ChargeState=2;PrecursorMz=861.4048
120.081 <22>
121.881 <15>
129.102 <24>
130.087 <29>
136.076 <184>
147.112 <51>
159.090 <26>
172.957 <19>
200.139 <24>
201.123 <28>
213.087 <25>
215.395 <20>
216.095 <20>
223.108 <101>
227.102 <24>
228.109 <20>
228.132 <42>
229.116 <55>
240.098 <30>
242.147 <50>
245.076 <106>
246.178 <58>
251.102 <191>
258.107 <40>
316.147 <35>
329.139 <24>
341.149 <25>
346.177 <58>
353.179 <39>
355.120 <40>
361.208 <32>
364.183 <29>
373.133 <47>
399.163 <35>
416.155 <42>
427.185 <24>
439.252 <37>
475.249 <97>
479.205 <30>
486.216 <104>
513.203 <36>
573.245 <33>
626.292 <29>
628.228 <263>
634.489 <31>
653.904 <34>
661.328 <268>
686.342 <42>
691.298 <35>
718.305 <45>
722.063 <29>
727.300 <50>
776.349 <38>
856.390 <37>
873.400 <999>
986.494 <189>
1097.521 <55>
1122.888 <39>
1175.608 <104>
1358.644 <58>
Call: YSLDEQLPDWNDVK [near certain]
Molecular formula: C77H112N18O27
Monoisotopic mass: 1720.7944 Da
Error: +0.4 ppm
Explained intensity: 75%
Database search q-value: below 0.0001
Organism: Saccharomyces cerevisiae
Residues whose order the peaks leave open: Y1-S2, E5-Q6
Fragment ions:
- y(1)-H2O, 129.102
- y(1)-NH3, 130.087
- imm Y, 136.076
- y(1), 147.112
- imm W, 159.090
- internal-SL, 201.123
- internal-PD, 213.087
- a(2), 223.108
- internal-LD, 229.116
- internal-EQ-H2O, 240.098
- internal-QL, 242.147
- internal-DE, 245.076
- y(2), 246.178
- b(2), 251.102
- internal-EQ, 258.107
- internal-SLD, 316.147
- b(3)-H2O, 346.177
- y(3), 361.208
- b(3), 364.183
- internal-DEQ, 373.133
- internal-PDW, 399.163
- internal-DWN, 416.155
- y(4), 475.249
- b(4), 479.205
- internal-LDEQ, 486.216
- y(5), 661.328
- b(6)-H2O, 718.305
- internal-PDWNDV, 727.300
- y(6), 776.349
- y(7)-NH3, 856.390
- y(7), 873.400
- y(8), 986.494
- y(9)-NH3, 1097.521
- y(11), 1358.644

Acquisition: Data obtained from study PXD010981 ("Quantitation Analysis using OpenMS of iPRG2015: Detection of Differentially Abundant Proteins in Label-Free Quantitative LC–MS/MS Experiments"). The sample material stems from Saccharomyces cerevisiae. Sample details: strain: S288c (ATCC 204508); material: tryptic digest of whole cells with spiked-in protein digests; spike-in mixture: sample 1. Digest: trypsin. Recorded with HCD fragmentation (instrument: Q Exactive).